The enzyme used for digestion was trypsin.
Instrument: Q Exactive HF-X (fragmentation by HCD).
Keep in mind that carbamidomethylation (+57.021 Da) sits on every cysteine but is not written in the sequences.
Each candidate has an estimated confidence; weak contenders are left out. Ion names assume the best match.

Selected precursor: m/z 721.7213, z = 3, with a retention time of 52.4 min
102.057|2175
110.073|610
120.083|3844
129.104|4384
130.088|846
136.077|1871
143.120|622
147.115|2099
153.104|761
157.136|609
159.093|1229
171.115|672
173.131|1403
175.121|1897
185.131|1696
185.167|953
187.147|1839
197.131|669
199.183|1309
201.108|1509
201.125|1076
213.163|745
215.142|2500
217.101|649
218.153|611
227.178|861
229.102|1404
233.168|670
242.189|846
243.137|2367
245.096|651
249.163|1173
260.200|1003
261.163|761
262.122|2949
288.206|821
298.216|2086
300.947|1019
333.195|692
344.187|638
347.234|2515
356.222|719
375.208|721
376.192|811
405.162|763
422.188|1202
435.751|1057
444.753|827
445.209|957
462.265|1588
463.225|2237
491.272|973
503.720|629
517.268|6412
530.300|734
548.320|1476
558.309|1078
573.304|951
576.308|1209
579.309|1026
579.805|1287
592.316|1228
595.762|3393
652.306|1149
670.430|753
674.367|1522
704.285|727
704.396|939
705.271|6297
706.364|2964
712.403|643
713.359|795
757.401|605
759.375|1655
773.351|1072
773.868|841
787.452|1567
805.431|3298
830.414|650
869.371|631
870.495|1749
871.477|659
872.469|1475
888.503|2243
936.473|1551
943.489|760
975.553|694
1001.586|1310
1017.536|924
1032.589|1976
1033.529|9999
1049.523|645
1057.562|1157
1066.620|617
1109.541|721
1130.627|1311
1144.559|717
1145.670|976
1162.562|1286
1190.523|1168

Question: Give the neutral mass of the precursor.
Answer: 2162.142 Da, from (m/z − 1.00728) × 3.

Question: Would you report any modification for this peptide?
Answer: The answer is yes: oxidation on M5.

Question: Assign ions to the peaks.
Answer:
ion	m/z
y1	147.115
y2	333.195
y4	491.272
y5	592.316
y6	706.364
y7	805.431
y8	936.473
y9	1033.529
y9(2+)	517.268
y10	1162.562
b2	242.189
b6	674.367
b7	787.452
b8	888.503
b8(2+)	444.753
b9	1001.586
b10	1130.627
y1-H2O	129.104
y1-NH3	130.088
y10-H2O	1144.559
b8-H2O	870.495
b8-NH3	871.477
b8-H2O(2+)	435.751
int(TIE)	344.187
imm E	102.057
imm W	159.093

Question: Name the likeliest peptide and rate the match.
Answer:
1. LKEGM[Oxidation]VITIEPMVNTGTWK | 99%

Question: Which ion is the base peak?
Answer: m/z 1033.529 is y9: the last 9 residues (PMVNTGTWK), charge 1+.

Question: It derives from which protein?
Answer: Methionine aminopeptidase (map, A0AAW8R774, Carnobacterium divergens), residues 192 to 210 (other genes whose proteins hold it: 1).

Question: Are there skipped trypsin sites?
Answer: 1; cleavage was missed after K2.